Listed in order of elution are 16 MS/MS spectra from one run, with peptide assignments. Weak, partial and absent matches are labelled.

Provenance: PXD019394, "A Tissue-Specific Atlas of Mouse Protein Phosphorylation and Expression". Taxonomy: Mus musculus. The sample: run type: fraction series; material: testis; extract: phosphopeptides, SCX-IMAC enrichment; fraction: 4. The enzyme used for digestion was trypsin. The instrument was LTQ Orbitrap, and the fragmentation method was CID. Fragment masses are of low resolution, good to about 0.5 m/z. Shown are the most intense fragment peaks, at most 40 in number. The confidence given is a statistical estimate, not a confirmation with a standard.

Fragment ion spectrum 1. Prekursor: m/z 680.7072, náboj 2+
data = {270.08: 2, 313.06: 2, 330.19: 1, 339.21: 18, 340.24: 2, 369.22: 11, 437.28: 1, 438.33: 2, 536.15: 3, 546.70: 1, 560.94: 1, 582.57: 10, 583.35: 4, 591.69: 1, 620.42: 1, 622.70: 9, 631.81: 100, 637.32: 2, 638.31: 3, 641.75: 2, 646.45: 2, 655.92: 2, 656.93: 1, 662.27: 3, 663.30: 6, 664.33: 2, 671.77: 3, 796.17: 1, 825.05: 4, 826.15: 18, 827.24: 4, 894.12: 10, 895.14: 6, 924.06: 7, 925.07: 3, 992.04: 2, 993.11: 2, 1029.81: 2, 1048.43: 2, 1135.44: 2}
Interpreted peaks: y3 369.22 | y4 536.15 | p-H3PO4 2+ 631.81 | p-H2O 2+ 671.77 | b7 825.05 | b8-H3PO4 894.12 | b8-H3PO4 isotope 895.14
Rank 1: SGS(ph)C(cam)S(ph)SVS(ph)PPR
Posterior probability: 0.15
Other possibilities: SGS(ph)C(cam)SS(ph)VS(ph)PPR 0.10; S(ph)GS(ph)C(cam)SSVS(ph)PPR 0.10; S(ph)GSC(cam)S(ph)SVS(ph)PPR 0.05
Same sequence; the site is what is uncertain.

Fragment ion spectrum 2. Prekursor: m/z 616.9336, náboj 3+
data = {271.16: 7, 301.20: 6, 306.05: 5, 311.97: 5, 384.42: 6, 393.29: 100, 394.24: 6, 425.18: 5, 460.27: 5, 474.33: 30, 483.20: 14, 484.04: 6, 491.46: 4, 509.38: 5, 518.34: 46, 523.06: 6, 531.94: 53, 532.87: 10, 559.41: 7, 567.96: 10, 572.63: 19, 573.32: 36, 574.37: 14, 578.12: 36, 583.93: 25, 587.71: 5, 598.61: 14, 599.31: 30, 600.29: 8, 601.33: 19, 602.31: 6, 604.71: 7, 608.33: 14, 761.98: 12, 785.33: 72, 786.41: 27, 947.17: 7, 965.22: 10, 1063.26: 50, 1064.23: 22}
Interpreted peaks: y5 2+ 301.20 | y7 2+ 393.29 | y9 2+ 491.46 | b10-H3PO4 2+ or b9 2+ 531.94 | p-H3PO4 3+ 583.93 | y5 601.33 | y7 785.33 | y7 isotope 786.41 | b8-NH3 947.17 | b9-H3PO4 965.22 | b9 1063.26 | b9 isotope 1064.23
Rank 1: TS(ph)SKESS(ph)PVPSPTLDR selected as M+1
Posterior probability: 0.25
Other possibilities: TSS(ph)KESS(ph)PVPSPTLDR selected as M+1 0.20; TSSKES(ph)S(ph)PVPSPTLDR selected as M+1 0.20; T(ph)SSKESS(ph)PVPSPTLDR selected as M+1 0.15
Same sequence; the site is what is uncertain.

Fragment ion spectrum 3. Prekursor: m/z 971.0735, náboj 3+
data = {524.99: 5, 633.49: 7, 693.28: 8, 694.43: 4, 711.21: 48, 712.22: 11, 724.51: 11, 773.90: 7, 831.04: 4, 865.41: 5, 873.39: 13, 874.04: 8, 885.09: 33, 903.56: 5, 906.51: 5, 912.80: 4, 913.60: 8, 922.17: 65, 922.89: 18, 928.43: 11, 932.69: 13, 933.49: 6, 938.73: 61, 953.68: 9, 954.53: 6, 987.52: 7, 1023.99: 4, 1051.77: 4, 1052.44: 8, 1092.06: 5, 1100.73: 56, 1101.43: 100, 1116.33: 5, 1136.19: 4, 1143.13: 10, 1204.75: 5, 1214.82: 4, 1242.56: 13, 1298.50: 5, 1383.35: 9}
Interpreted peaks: y11 2+ 633.49 | b7-H2O 693.28 | b7-H2O isotope 694.43 | b7 711.21 | b7 isotope 712.22 | b14-H2O 2+ 724.51 | b9 865.41 | y7 873.39 | b17-H3PO4 2+ 874.04 | y15 2+ 885.09 | b17 2+ 922.89 | p-H3PO4 3+ 938.73 | y17 2+ 1023.99 | y19-H3PO4 2+ 1051.77 | y19 2+ 1101.43 | y20-H3PO4 2+ 1116.33 | b11 1143.13 | y22 2+ or b22 2+ 1242.56 | b24-H3PO4 2+ 1298.50 | b25 2+ 1383.35
Rank 1: LGEQGPEPGPT(ph)PPQT(ph)PTPPS(ph)T(ph)PPLAK
Posterior probability: 0.45
Other possibilities: LGEQGPEPGPT(ph)PPQT(ph)PT(ph)PPST(ph)PPLAK 0.25; LGEQGPEPGPT(ph)PPQT(ph)PT(ph)PPS(ph)TPPLAK 0.15; LGEQGPEPGPT(ph)PPQTPT(ph)PPS(ph)T(ph)PPLAK 0.05
Same sequence; the site is what is uncertain.
Protein: Rho GTPase-activating protein 17 (Arhgap17, Q3UIA2)
Species: Mus musculus

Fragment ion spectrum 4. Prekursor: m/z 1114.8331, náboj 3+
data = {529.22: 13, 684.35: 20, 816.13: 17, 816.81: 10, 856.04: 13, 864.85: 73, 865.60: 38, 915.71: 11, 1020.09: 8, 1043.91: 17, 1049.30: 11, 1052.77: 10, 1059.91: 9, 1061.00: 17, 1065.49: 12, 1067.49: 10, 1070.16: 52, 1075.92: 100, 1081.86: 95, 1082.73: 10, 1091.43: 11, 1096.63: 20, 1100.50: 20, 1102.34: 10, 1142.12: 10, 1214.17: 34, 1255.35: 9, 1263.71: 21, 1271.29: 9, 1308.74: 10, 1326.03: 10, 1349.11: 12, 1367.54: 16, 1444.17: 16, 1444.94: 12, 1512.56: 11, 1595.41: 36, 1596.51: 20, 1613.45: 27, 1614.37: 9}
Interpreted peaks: y5 529.22 | y13 2+ 684.35 | y15 2+ 816.81 | b16 2+ or y16-H2O 2+ 856.04 | y16 2+ 864.85 | y17 2+ 915.71 | b20-H2O 2+ 1075.92 | p-H3PO4 3+ 1081.86 | y21 2+ 1100.50 | y23 2+ 1214.17 | y24 2+ 1263.71 | b24-H2O 2+ 1326.03 | y13 1367.54 | y27 2+ 1444.17 | b14 1512.56 | b15 1613.45 | b15 isotope 1614.37
Rank 1: ADTS(ph)PTYVRAPSGETPPS(ph)PPLEEEGSPGLSR selected as M+1
Posterior probability: 0.60
Other possibilities: ADTS(ph)PTYVRAPSGETPPSPPLEEEGS(ph)PGLSR selected as M+1 0.15; ADT(ph)SPTYVRAPSGETPPS(ph)PPLEEEGSPGLSR selected as M+1 0.05
Same sequence; the site is what is uncertain.

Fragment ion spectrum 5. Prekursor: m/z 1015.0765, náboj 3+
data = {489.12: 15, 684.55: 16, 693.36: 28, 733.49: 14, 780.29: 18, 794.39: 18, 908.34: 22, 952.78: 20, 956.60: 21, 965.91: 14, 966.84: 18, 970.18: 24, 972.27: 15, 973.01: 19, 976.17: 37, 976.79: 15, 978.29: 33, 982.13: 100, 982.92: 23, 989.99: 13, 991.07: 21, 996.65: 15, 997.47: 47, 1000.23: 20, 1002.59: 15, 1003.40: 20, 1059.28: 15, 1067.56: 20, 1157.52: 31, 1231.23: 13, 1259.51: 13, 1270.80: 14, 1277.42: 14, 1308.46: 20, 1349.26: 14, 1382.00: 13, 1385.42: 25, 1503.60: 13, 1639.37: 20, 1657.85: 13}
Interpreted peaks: y4 489.12 | y12 2+ 693.36 | y7 794.39 | y8 908.34 | b16 2+ 952.78 | b9-H3PO4 978.29 | p-H3PO4 3+ 982.13 | b17 2+ or y18-H3PO4 2+ 1003.40 | y22-H3PO4 2+ 1259.51 | b22 2+ 1277.42 | y22 2+ 1308.46 | b24-H2O 2+ 1382.00 | y12 1385.42
Rank 1: ELAITDS(ph)EHS(ph)DAEVSC(cam)TENGTFNLSR selected as M+1
Posterior probability: 0.30
Other possibilities: ELAIT(ph)DSEHS(ph)DAEVSC(cam)TENGTFNLSR selected as M+1 0.20; ELAIT(ph)DS(ph)EHSDAEVSC(cam)TENGTFNLSR selected as M+1 0.15; ELAITDSEHS(ph)DAEVS(ph)C(cam)TENGTFNLSR selected as M+1 0.10
Same sequence; the site is what is uncertain.

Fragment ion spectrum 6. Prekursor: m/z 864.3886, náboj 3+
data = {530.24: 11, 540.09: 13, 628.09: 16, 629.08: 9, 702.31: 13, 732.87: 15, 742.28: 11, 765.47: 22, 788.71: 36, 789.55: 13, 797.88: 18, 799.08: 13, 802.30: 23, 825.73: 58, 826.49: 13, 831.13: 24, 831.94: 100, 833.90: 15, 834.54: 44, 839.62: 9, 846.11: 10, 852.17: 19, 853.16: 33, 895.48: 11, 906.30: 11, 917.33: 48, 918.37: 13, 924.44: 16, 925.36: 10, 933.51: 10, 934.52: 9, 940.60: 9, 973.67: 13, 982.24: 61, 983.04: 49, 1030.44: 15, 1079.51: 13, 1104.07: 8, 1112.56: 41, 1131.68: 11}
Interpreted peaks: b5-H3PO4 530.24 | b5 628.09 | y13 2+ or y20 3+ 742.28 | b14 2+ or y21 3+ 797.88 | p-H3PO4 3+ 831.94 | y15 2+ 834.54 | b7 853.16 | b8-H2O 906.30 | b8 924.44 | b8 isotope 925.36 | y18 2+ 982.24 | y20 2+ 1112.56 | b21-H3PO4 2+ 1131.68
Rank 1: SLS(ph)PYPKAPSPEFLN(deam)GNNS(ph)VVGR
Posterior probability: 0.55
Other possibilities: SLS(ph)PYPKAPSPEFLNGNN(deam)S(ph)VVGR 0.05

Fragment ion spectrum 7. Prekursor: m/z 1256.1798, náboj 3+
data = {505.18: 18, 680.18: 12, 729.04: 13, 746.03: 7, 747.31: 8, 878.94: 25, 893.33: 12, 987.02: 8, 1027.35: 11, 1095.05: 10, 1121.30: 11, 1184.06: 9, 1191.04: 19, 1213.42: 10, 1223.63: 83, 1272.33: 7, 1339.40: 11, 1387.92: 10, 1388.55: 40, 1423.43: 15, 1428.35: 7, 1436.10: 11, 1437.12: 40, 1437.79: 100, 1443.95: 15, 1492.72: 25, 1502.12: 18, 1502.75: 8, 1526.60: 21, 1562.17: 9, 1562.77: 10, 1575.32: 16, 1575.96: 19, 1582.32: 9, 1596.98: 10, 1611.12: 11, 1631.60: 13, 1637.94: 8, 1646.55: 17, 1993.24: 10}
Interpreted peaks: y5 505.18 | y13-H3PO4 2+ 680.18 | y13 2+ 729.04 | b8 893.33 | y18 2+ 1027.35 | y21-H2O 2+ 1184.06 | y32 3+ 1213.42 | p-H3PO4 3+ 1223.63 | y25-H2O 2+ 1428.35 | y25 2+ 1437.79 | y26 2+ 1502.12 | y27-H3PO4 2+ 1526.60 | y28-H3PO4 2+ 1562.17 | y27 2+ 1575.96 | b27 2+ 1582.32 | y28 2+ 1611.12 | b28 2+ 1631.60 | y29-H2O 2+ 1637.94 | y29 2+ 1646.55
Rank 1: ETDEAAFEPDYNESDS(ph)ESN(deam)VS(ph)VKEEEAVASISK
Posterior probability: 0.35
Other possibilities: ETDEAAFEPDYN(deam)ESDS(ph)ESNVS(ph)VKEEEAVASISK 0.35; ETDEAAFEPDYNES(ph)DSESNVS(ph)VKEEEAVASISK selected as M+1 0.05

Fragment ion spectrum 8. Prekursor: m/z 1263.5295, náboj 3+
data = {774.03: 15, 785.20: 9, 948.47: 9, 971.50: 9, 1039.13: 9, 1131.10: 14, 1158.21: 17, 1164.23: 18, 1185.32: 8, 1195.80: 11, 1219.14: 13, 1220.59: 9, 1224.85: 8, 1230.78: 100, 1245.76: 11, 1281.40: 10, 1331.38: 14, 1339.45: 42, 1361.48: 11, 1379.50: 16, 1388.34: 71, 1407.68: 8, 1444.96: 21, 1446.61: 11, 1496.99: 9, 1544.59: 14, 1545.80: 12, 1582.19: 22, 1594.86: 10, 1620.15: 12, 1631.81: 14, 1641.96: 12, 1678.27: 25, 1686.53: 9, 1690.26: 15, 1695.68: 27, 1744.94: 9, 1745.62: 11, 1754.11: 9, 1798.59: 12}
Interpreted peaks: y7 785.20 | y9 971.50 | b20-H3PO4 2+ 1039.13 | p-H3PO4 3+ 1230.78 | b24-H3PO4 2+ 1281.40 | y24 2+ 1339.45 | y25 2+ 1388.34 | y26 2+ 1444.96 | y14 1446.61 | b29-H3PO4 2+ 1496.99 | y28 2+ 1544.59 | b32 2+ 1690.26 | y31 2+ or y32-H3PO4 2+ 1695.68 | y32 2+ 1744.94
Rank 1: EAVVEGDSILPPLRTEATES(ph)S(ph)DSDTGDASDSSYAR selected as M+1
Posterior probability: 0.10
Other possibilities: EAVVEGDSILPPLRT(ph)EATESS(ph)DSDTGDASDSSYAR selected as M+1 0.10; EAVVEGDSILPPLRT(ph)EATES(ph)SDSDTGDASDSSYAR selected as M+1 0.10; EAVVEGDSILPPLRTEAT(ph)ESS(ph)DSDTGDASDSSYAR selected as M+1 0.10
Same sequence; the site is what is uncertain.

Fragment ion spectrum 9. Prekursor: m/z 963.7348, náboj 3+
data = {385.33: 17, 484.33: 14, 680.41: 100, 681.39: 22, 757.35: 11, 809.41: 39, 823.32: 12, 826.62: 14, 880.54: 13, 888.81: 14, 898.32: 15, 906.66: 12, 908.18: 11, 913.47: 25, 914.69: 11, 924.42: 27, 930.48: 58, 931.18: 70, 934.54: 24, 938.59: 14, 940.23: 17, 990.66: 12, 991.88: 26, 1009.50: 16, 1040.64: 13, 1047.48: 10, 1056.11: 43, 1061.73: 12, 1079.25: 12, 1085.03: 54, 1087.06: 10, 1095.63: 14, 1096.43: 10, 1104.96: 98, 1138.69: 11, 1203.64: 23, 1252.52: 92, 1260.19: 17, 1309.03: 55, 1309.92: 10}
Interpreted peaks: y3 385.33 | y4 484.33 | y6 680.41 | y6 isotope 681.39 | y7 809.41 | y8 880.54 | b15 2+ 940.23 | y9 1009.50 | b17 2+ 1040.64 | b18-H3PO4 2+ 1056.11 | b18 2+ 1104.96 | y10 1138.69 | b21-H3PO4 2+ 1203.64 | b21 2+ 1252.52 | b22-H3PO4 2+ 1260.19 | b22 2+ 1309.03
Rank 1: NPWSDDESKS(ph)ES(ph)DLEEAEPVVIPR selected as M+1
Posterior probability: 0.60
Other possibilities: NPWSDDES(ph)KSES(ph)DLEEAEPVVIPR selected as M+1 0.10; NPWSDDES(ph)KS(ph)ESDLEEAEPVVIPR selected as M+1 0.10
Same sequence; the site is what is uncertain.

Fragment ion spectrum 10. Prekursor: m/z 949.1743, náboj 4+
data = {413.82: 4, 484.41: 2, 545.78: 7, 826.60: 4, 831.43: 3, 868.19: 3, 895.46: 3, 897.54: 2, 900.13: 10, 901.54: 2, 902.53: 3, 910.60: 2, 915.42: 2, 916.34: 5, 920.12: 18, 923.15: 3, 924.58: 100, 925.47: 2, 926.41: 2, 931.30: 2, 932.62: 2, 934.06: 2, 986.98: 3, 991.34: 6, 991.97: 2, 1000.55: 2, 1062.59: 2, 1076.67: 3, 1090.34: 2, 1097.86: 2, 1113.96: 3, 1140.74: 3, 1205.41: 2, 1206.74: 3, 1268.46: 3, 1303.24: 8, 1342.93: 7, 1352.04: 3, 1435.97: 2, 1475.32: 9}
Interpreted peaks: y8 2+ 413.82 | y4 484.41 | y10 2+ 545.78 | y8 826.60 | y9-H3PO4 895.46 | b18-H3PO4 2+ 897.54 | y19-H3PO4 2+ 902.53 | y28-H2O 3+ or y28-NH3 3+ 920.12 | y18 2+ 923.15 | p-H3PO4 4+ 924.58 | y20 2+ 986.98 | y32 3+ 1076.67 | b27-H3PO4 2+ 1303.24 | b29-H2O 2+ 1475.32
Rank 1: LLEPLDLS(ph)GGDEDEGEAAGGPRGDNASPS(ph)PSGTPLVR selected as M+1
Posterior probability: 0.60
Other possibilities: LLEPLDLSGGDEDEGEAAGGPRGDNAS(ph)PS(ph)PSGTPLVR selected as M+1 0.15
Same sequence; the site is what is uncertain.

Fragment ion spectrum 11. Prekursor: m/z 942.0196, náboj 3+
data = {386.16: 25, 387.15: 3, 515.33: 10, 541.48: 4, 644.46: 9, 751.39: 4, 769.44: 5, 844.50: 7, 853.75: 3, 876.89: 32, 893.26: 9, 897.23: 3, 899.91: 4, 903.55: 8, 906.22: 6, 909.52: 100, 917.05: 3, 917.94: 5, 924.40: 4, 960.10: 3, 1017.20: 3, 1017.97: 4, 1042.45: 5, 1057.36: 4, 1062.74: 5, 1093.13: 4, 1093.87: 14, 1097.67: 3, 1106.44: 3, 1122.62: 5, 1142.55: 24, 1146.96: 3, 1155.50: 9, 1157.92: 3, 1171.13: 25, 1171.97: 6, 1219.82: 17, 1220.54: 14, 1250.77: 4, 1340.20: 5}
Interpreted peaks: y4 386.16 | y4 isotope 387.15 | y5 515.33 | b4 541.48 | y6 644.46 | y13-H3PO4 2+ 751.39 | b7-H2O 844.50 | b14-H3PO4 2+ 853.75 | b14-H2O 2+ 893.26 | y8 906.22 | p-H3PO4 3+ 909.52 | y15 2+ 924.40 | b15 2+ 960.10 | y18 2+ 1093.87 | y19 2+ 1142.55 | b18 2+ 1155.50 | b19-H3PO4 2+ 1171.13 | b20-H3PO4 2+ or b19 2+ 1219.82 | y21-H3PO4 2+ 1250.77
Rank 1: LLWKPS(ph)GDFTDS(ph)ES(ph)DDFEEPGGR
Posterior probability: 0.55
Other possibilities: LLWKPSGDFT(ph)DS(ph)ES(ph)DDFEEPGGR 0.20; LLWKPS(ph)GDFT(ph)DSES(ph)DDFEEPGGR 0.10; LLWKPS(ph)GDFT(ph)DS(ph)ESDDFEEPGGR 0.10
Same sequence; the site is what is uncertain.
Protein: Glycerol-3-phosphate acyltransferase 2, mitochondrial (Gpat2, Q14DK4)
Species: Mus musculus

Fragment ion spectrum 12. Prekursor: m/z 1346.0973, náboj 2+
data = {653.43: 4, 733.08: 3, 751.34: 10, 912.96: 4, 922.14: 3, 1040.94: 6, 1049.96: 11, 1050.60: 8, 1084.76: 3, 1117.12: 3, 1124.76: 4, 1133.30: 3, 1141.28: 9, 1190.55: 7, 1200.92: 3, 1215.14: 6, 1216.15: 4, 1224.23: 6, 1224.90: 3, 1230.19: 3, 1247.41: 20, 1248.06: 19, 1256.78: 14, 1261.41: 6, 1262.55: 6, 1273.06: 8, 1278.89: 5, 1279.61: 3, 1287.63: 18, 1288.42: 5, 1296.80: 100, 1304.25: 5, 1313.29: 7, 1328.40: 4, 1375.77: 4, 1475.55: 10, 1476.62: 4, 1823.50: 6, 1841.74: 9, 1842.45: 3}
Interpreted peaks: y6-H2O 733.08 | y6 751.34 | y18-H2O 2+ 1040.94 | y18 2+ 1049.96 | b11-H3PO4 1117.12 | y19 2+ 1133.30 | y20-H3PO4 2+ 1141.28 | b11 1215.14 | b11 isotope 1216.15 | y10 1261.41 | p-H3PO4 2+ 1296.80 | y12 1475.55 | y12 isotope 1476.62 | y16 1841.74
Rank 1: S(ph)GSLS(ph)PC(cam)PPGDTLPWNLPLHEQK selected as M+1
Posterior probability: 0.35
Other possibilities: SGS(ph)LS(ph)PC(cam)PPGDTLPWNLPLHEQK selected as M+1 0.20
Same sequence; the site is what is uncertain.

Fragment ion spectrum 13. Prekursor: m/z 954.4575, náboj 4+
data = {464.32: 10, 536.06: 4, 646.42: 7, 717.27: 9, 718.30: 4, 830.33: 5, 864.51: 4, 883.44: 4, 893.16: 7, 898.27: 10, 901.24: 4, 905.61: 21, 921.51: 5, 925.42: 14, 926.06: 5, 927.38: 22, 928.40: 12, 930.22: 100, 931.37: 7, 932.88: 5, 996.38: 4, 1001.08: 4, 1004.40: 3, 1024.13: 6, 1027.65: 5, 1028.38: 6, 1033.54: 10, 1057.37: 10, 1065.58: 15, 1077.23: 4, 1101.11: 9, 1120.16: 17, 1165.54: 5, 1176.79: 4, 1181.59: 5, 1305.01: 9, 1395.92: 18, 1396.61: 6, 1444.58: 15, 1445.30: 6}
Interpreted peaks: y8 2+ 464.32 | y6 717.27 | y6 isotope 718.30 | y8 927.38 | y8 isotope 928.40 | p-H3PO4 4+ 930.22 | b29 3+ 1033.54 | y28 3+ or b30 3+ 1057.37 | b10 1077.23 | b27-H3PO4 2+ 1395.92
Rank 1: SSSSLLAS(ph)PS(ph)HIAAKEPT(ph)PSIASDISLPIATQELR
Posterior probability: 0.15
Other possibilities: SSSS(ph)LLAS(ph)PS(ph)HIAAKEPTPSIASDISLPIATQELR 0.10; SSS(ph)SLLAS(ph)PS(ph)HIAAKEPTPSIASDISLPIATQELR 0.10; SS(ph)SSLLAS(ph)PS(ph)HIAAKEPTPSIASDISLPIATQELR 0.10
Same sequence; the site is what is uncertain.

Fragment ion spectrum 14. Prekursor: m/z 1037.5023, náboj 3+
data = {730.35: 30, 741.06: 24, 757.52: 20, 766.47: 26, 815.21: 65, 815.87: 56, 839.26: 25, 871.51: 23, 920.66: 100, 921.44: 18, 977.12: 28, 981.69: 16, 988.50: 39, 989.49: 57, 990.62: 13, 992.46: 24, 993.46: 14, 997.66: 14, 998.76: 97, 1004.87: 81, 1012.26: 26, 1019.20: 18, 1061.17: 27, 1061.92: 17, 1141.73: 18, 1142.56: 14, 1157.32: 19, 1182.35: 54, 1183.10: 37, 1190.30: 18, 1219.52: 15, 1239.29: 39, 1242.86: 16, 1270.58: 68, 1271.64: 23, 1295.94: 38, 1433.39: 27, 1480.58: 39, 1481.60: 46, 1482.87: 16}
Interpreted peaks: y6 730.35 | b13 2+ 741.06 | y14-H3PO4 2+ or y13 2+ 766.47 | y14 2+ 815.21 | b15 2+ 839.26 | y16-H3PO4 2+ or y15 2+ 871.51 | y16 2+ 920.66 | y17 2+ 977.12 | b8 989.49 | b8 isotope 990.62 | p-H3PO4 3+ 1004.87 | y18 2+ or y19-H3PO4 2+ 1012.26 | y19 2+ 1061.17 | b21-H3PO4 2+ 1141.73 | b10 1157.32 | y21 2+ 1182.35 | y22 2+ or b22 2+ 1239.29 | b11 1270.58 | b11 isotope 1271.64 | y23 2+ 1295.94 | y12 1433.39 | b13 1480.58
Rank 1: YQDLLISRPALPLPVGS(ph)PS(ph)SQPESLER selected as M+1
Posterior probability: 0.35
Other possibilities: YQDLLISRPALPLPVGS(ph)PSS(ph)QPESLER selected as M+1 0.25; YQDLLISRPALPLPVGS(ph)PSS(ph)Q(deam)PESLER 0.10; YQDLLISRPALPLPVGSPS(ph)S(ph)QPESLER selected as M+1 0.05

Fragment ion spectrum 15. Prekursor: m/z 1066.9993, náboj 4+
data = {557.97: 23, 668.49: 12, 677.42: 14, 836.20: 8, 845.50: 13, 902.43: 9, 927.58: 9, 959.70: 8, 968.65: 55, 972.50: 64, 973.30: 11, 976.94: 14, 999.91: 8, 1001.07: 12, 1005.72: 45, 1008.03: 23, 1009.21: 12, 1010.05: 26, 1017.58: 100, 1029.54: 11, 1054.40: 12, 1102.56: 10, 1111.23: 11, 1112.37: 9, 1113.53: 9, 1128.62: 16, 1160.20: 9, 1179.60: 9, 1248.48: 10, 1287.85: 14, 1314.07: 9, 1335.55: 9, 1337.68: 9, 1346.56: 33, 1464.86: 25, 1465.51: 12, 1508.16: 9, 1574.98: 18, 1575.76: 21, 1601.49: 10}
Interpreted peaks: y10 2+ 557.97 | b12 2+ 668.49 | b8-NH3 or b16 2+ 845.50 | y18 2+ 972.50 | y27 3+ 976.94 | y28-H2O 3+ 999.91 | y28 3+ 1005.72 | y9 1017.58 | b22-H3PO4 2+ 1160.20 | b11 or b23-H2O 2+ 1248.48 | y23 2+ 1287.85 | y36 3+ 1314.07 | b12 1335.55 | y37 3+ 1346.56 | y27 2+ 1464.86 | y28 2+ 1508.16 | b30-H3PO4 2+ 1574.98 | y29 2+ 1601.49
Rank 1: LLPEPLQASLWSPSAVC(cam)GMTT(ph)PPTS(ph)PGNVPADLSHPYSK selected as M+2
Posterior probability: 0.40
Other possibilities: LLPEPLQASLWSPSAVC(cam)GMT(ph)TPPTS(ph)PGNVPADLSHPYSK selected as M+2 0.15; LLPEPLQASLWSPS(ph)AVC(cam)GMTTPPTS(ph)PGNVPADLSHPYSK selected as M+2 0.10; LLPEPLQASLWS(ph)PSAVC(cam)GMTTPPTS(ph)PGNVPADLSHPYSK selected as M+2 0.05
Same sequence; the site is what is uncertain.

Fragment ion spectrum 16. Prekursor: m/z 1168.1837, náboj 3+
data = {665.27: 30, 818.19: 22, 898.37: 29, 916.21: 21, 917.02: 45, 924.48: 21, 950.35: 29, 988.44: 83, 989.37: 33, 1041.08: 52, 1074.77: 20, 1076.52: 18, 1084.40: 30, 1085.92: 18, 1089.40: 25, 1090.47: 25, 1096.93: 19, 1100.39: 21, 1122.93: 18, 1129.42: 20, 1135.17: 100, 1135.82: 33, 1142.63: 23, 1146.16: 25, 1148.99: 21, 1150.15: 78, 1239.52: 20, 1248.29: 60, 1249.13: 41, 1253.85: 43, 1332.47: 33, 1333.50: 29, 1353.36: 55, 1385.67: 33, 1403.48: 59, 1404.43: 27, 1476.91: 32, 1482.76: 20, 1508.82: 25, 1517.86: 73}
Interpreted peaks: y5 665.27 | b8-H3PO4 898.37 | y17 2+ 924.48 | b16 2+ 950.35 | y8 988.44 | y8 isotope 989.37 | b18-H2O 2+ 1041.08 | b19-H2O 2+ 1076.52 | b19 2+ 1085.92 | y9 1089.40 | b21-H3PO4 2+ 1122.93 | p-H3PO4 3+ 1135.17 | b11-H3PO4 1239.52 | y23 2+ 1253.85 | y12 1332.47 | y12 isotope 1333.50 | y25 2+ 1385.67 | y13 1403.48 | y13 isotope 1404.43 | b27 2+ 1476.91 | y27 2+ 1517.86
Rank 1: LTPRPS(ph)PS(ph)PMIESTPM(ox)SIAGDATPLLDEMDR selected as M+1
Posterior probability: 0.35
Other possibilities: LT(ph)PRPS(ph)PSPM(ox)IESTPMSIAGDATPLLDEMDR selected as M+1 0.15; LTPRPS(ph)PS(ph)PM(ox)IESTPMSIAGDATPLLDEMDR selected as M+1 0.10; LT(ph)PRPSPS(ph)PM(ox)IESTPMSIAGDATPLLDEMDR selected as M+1 0.05
Same sequence; the site is what is uncertain.